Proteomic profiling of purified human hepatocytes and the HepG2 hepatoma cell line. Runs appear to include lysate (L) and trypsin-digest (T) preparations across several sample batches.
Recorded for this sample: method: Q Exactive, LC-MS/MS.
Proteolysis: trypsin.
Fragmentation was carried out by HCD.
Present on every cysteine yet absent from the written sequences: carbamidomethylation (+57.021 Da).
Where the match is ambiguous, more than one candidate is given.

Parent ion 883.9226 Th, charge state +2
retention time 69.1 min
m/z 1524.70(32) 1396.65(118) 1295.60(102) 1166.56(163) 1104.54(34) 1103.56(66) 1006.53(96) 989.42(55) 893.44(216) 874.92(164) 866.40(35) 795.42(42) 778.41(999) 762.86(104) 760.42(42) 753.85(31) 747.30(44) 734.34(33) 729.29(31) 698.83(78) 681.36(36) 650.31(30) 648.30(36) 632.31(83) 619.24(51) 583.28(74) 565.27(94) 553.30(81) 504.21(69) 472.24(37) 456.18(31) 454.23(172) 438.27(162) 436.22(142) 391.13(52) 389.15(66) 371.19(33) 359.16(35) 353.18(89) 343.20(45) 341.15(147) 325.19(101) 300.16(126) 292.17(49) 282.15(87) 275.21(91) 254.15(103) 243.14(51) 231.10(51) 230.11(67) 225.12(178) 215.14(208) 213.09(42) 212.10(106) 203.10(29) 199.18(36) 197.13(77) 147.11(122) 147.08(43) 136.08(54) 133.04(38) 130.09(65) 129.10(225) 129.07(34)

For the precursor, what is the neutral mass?
By the relation M = (m/z − 1.00728) × 2, M is 1765.831 Da.

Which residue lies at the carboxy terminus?
Lysine [K].

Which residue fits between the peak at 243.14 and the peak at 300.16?
The separation is 57.02, consistent with glycine (G) at residue mass 57.02.

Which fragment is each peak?
147.11  y(1)+
275.21  y(2)+
438.27  y(3)+
553.30  y(4)+
681.36  y(5)+
778.41  y(6)+
893.44  y(7)+
1006.53  y(8)+
1166.56  y(9)+
1295.60  y(10)+
648.30  y(10)++
1396.65  y(11)+
698.83  y(11)++
734.34  y(12)++
1524.70  y(13)+
762.86  y(13)++
243.14  b(2)+
300.16  b(3)+
371.19  b(4)+
472.24  b(5)+
989.42  b(9)+
129.10  y(1)-H2O+
130.09  y(1)-NH3+
753.85  y(13)-H2O++
225.12  b(2)-H2O+
282.15  b(3)-H2O+
353.18  b(4)-H2O+
454.23  b(5)-H2O+
583.28  b(6)-H2O+
215.14  a(2)+
343.20  a(4)+
874.92  precursor-H2O++
129.07  int. GA
203.10  int. TE-CO
212.10  int. GAT-H2O
213.09  int. N(deam)P
230.11  int. GAT
231.10  int. TE
292.17  int. YK
341.15  int. N(deam)PQ
359.16  int. GATE
389.15  int. CIN(deam)
391.13  int. TEC
456.18  int. N(deam)PQD
504.21  int. TECI
632.31  int. PQDYK
133.04  imm C(cam)
136.08  imm Y

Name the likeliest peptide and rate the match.
ELGATECIN(deam)PQDYKK - high, 99%

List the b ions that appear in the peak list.
b2, b3, b4, b5 and b9.

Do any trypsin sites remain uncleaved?
Missed cleavages: 1; C-terminal to K14.